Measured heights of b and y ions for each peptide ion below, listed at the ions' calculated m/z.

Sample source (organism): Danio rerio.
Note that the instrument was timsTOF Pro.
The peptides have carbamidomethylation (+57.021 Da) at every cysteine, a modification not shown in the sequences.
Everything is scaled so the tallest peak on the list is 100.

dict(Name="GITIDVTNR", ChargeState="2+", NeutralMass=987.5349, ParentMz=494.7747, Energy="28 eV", peakList=[
    (272.160, 34, "b_3"),
    (289.162, 26, "y_2"),
    (390.210, 9, "y_3"),
    (489.278, 28, "y_4"),
    (500.271, 10, "b_5"),
    (604.305, 100, "y_5"),
    (700.388, 25, "b_7"),
    (717.389, 43, "y_6"),
    (818.437, 38, "y_7")
])

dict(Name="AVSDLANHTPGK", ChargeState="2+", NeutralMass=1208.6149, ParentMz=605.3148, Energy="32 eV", peakList=[
    (204.134, 25, "y_2"),
    (301.187, 100, "y_3"),
    (373.172, 40, "b_4"),
    (402.235, 33, "y_4"),
    (486.256, 38, "b_5"),
    (539.294, 38, "y_5"),
    (653.337, 42, "y_6"),
    (671.336, 15, "b_7"),
    (724.374, 41, "y_7"),
    (808.395, 17, "b_8"),
    (837.458, 18, "y_8"),
    (909.442, 29, "b_9"),
    (952.485, 7, "y_9"),
    (1039.517, 55, "y_10")
])

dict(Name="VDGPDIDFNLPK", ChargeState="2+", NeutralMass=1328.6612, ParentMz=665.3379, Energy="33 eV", peakList=[
    (244.166, 15, "y_2"),
    (272.124, 26, "b_3"),
    (357.250, 18, "y_3"),
    (369.177, 40, "b_4"),
    (471.293, 20, "y_4"),
    (484.204, 5, "b_5"),
    (597.288, 22, "b_6"),
    (618.361, 36, "y_5"),
    (712.315, 6, "b_7"),
    (733.388, 100, "y_6"),
    (846.472, 31, "y_7"),
    (859.383, 7, "b_8"),
    (961.499, 44, "y_8"),
    (973.426, 15, "b_9"),
    (1058.552, 18, "y_9"),
    (1086.510, 16, "b_10"),
    (1115.573, 21, "y_10"),
    (1183.563, 19, "b_11"),
    (1230.600, 12, "y_11")
])